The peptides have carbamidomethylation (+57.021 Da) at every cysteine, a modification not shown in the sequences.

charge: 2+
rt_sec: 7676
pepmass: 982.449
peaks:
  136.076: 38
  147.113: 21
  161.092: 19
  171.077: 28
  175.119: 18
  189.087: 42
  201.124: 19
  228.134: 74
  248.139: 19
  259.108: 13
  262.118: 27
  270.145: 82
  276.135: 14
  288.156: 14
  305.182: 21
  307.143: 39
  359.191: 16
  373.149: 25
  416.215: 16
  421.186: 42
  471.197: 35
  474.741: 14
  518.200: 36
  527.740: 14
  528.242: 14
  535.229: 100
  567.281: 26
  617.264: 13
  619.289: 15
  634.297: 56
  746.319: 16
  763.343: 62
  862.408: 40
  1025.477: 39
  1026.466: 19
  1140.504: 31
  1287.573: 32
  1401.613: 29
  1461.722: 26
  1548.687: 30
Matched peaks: 147.113 y1 +K, 307.143 y2 +C, 421.186 y3 +N, 535.229 y4 +N, 634.297 y5 +V, 763.343 y6 +E, 862.408 y7 +V, 1025.477 y8 +Y, 1140.504 y9 +D, 1287.573 y10 +F, 1401.613 y11 +N, 1548.687 y12 +F, 189.087 b2 +ST, 288.156 b3 +V, 416.215 b4 +Q, 518.200 y4-NH3, 617.264 y5-NH3, 746.319 y6-NH3, 171.077 b2-H2O, 270.145 b3-H2O, 161.092 a2, 201.124 int(TV), 228.134 int(VQ), 248.139 int(QF-CO), 262.118 int(FN), 276.135 int(QF), 136.076 imm(Y)
Best candidate: STVQFNFDYVEVNNCK - confident
Monoisotopic mass: 1962.8782 Da
Intensity explained: 79%
Bond coverage: 14 of 15
Protein: EGF-like domain-containing protein (kola-3, H2KYC9)
Protein positions: 303-318
Precursor neutral mass: 1962.883 Da
Stretches of unproven order: S1-T2

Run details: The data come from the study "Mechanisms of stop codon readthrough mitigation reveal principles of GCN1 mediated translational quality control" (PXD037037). Species in the dataset: Caenorhabditis elegans and Homo sapiens. Digestion was done with trypsin. Fragmentation was carried out by HCD, with Q Exactive HF as the instrument.